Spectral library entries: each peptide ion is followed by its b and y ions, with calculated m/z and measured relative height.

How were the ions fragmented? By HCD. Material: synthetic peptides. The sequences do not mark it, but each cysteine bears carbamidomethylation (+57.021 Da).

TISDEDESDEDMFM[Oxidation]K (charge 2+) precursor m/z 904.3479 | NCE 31
147.11 12 y1
215.14 100 b2
294.15 30 y2
302.17 10 b3
441.22 37 y3
572.26 33 y4
687.28 10 y5
816.33 31 y6
931.35 23 y7
1018.39 59 y8
1147.43 34 y9
1262.46 38 y10
1506.52 10 y12
1593.56 56 y13

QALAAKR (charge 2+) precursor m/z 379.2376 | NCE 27
175.12 52 y1
200.10 10 b2
223.15 27 y4^2
279.69 28 y5^2
303.21 19 y2
315.21 7 y6^2
374.25 54 y3
445.29 100 y4
558.37 91 y5
629.41 20 y6

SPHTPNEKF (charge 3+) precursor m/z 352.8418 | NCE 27
161.58 6 b3^2
166.09 54 y1
185.09 9 b2
212.10 32 b4^2
269.14 3 y4^2
294.18 53 y2
317.66 55 y5^2
322.15 55 b3
368.19 5 y6^2
382.17 3 b7^2
423.20 52 b4
436.72 43 y7^2
446.22 8 b8^2
485.24 100 y8^2
520.25 18 b5
537.27 45 y4
634.32 59 y5
735.37 50 y6
763.34 3 b7
872.43 7 y7

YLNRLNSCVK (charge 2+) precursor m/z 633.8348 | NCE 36
147.11 100 y1
246.18 37 y2
277.15 25 b2
391.20 6 b3
406.21 21 y3
431.23 17 b7^2
493.24 8 y4
547.30 21 b4
552.30 9 y9^2
607.29 20 y5
660.38 6 b5
720.37 8 y6
774.43 40 b6
861.46 51 b7
990.51 27 y8
1021.49 80 b8
1120.56 27 b9

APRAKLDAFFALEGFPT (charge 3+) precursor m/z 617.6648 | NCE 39
169.10 1 b2
217.12 100 y2
319.21 1 b6^2
325.20 2 b3
364.19 1 y3
376.72 2 b7^2
396.24 2 b4
412.24 3 b8^2
485.78 5 b9^2
524.33 2 b5
559.31 4 b10^2
594.83 6 b11^2
651.37 2 b12^2
744.40 1 b14^2
752.44 9 b7
823.48 5 b8
970.55 5 b9
1117.62 3 b10
1188.65 3 b11
1487.80 1 b14